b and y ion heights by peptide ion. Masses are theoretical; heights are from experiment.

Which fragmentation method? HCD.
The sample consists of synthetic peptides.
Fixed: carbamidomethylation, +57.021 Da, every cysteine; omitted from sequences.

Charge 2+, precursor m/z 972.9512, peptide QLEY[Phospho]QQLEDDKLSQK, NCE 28
242.150(130)[b2] 275.171(100)[y2] 362.203(999)[y3] 475.287(470)[y4] 603.382(430)[y5] 718.409(200)[y6]
742.281(130)[b5] 787.859(140)[y12++] 833.436(450)[y7] 908.922(120)[y14++] 962.479(919)[y8] 1075.563(709)[y9]
1203.622(180)[y10] 1331.680(140)[y11] 1574.710(130)[y12]

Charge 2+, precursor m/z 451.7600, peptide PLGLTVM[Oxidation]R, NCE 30
175.119(97)[y1] 211.144(311)[b2] 268.166(204)[b3] 322.154(11)[y2] 381.250(32)[b4] 403.234(21)[y7++]
421.223(43)[y3] 522.270(204)[y4] 635.354(75)[y5] 692.376(999)[y6] 805.460(398)[y7]

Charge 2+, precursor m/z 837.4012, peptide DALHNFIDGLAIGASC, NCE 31
179.048(599)[y1] 266.081(999)[y2] 300.155(30)[b3] 337.118(120)[y3] 394.139(250)[y4] 437.214(100)[b4]
492.233(70)[b9++] 507.223(190)[y5] 548.775(100)[b10++] 551.257(110)[b5] 578.260(80)[y6] 584.293(90)[b11++]
698.326(180)[b6] 811.410(170)[b7] 926.437(140)[b8] 983.458(230)[b9] 1096.542(260)[b10] 1167.579(470)[b11]
1280.663(150)[b12] 1337.685(80)[b13]

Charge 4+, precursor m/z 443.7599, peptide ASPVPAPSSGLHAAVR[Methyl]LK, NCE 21
159.076(200)[b2] 256.129(30)[b3] 355.198(110)[b4] 355.889(10)[y10+++] 417.251(619)[y12+++] 440.930(10)[y13+++]
452.250(110)[b5] 473.281(999)[y14+++] 489.814(50)[y9++] 506.303(50)[y15+++] 523.287(100)[b6] 533.330(120)[y10++]
538.654(220)[y16+++] 567.665(10)[y17+++] 576.846(190)[y11++] 600.419(10)[y5] 625.372(669)[y12++] 660.891(50)[y13++]
671.456(10)[y6] 709.417(649)[y14++]